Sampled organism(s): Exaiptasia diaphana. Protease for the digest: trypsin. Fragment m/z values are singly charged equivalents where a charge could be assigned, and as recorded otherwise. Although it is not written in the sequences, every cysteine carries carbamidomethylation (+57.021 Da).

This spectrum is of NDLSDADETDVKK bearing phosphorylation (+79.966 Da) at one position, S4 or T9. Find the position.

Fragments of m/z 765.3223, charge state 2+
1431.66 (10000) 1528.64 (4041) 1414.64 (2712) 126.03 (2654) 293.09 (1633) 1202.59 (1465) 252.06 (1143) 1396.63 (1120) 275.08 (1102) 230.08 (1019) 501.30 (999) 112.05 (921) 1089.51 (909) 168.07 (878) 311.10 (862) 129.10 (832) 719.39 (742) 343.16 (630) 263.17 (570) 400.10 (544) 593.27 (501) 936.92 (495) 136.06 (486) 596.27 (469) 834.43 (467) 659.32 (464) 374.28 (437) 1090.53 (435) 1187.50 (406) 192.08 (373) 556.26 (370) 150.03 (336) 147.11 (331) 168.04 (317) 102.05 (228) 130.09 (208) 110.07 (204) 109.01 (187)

It is on S4, making the peptide NDLS[Phospho]DADETDVKK. The fragment evidence, y6 at 719.39 and y7 at 834.43, agrees with S4 but not with T9.

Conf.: 0.99
Interpreted peaks: 102.05: imm. E; 129.10: y1-H2O; 130.09: y1-NH3; 147.11: y1; 230.08: b2; 343.16: b3; 374.28: y3; 659.32: y12-H3PO4^2+; 719.39: y6; 834.43: y7; 1089.51: y10-H3PO4; 1187.50: y10; 1202.59: y11-H3PO4